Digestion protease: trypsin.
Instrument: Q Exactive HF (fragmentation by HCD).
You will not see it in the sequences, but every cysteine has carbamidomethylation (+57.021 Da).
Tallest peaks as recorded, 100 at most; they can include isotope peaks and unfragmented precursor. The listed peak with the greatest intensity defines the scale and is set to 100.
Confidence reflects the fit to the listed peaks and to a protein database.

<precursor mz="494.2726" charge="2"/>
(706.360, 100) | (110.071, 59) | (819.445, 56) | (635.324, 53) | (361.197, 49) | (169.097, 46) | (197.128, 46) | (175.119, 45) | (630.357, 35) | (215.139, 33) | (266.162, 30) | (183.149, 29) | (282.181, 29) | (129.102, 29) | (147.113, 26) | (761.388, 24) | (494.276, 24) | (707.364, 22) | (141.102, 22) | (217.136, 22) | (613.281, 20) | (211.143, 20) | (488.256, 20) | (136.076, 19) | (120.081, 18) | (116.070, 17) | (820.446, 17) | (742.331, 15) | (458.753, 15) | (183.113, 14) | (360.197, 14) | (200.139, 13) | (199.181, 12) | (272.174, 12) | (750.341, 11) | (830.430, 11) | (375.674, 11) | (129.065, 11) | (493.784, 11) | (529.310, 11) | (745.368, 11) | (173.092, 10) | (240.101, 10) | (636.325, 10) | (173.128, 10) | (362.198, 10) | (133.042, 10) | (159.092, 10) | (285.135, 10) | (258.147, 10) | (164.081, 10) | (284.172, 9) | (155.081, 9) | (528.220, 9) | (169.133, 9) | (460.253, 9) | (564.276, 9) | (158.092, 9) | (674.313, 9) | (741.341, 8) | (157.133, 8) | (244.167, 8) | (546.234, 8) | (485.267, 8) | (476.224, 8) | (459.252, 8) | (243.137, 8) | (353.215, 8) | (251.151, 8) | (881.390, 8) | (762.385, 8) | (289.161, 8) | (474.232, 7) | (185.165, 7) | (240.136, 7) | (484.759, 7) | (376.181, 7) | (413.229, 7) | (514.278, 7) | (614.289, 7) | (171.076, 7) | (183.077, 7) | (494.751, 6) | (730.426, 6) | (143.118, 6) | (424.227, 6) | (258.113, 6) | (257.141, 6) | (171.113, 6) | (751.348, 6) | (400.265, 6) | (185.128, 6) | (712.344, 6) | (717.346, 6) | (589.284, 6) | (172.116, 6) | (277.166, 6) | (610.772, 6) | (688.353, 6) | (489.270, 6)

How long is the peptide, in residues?
Its length is 10 residues.

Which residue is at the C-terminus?
Arginine [R].

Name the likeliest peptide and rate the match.
APLAFQAGGR - confident, 99%

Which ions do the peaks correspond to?
175.119 (y1) | 289.161 (y3) | 360.197 (y4) | 488.256 (y5) | 635.324 (y6) | 706.360 (y7) | 819.445 (y8) | 458.753 (y9^2) | 169.097 (b2) | 282.181 (b3) | 353.215 (b4) | 158.092 (y1-NH3) | 141.102 (a2) | 485.267 (p-H2O^2) | 460.253 (internal-LAFQ) | 120.081 (imm F) | 459.252 (y9^2 M+1) | 636.325 (y6 M+1) | 707.364 (y7 M+1) | 820.446 (y8 M+1)

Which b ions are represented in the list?
b2, b3 and b4.

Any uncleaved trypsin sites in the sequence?
No missed cleavages.

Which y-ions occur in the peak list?
y1, y3, y4, y5, y6, y7, y8 and y9.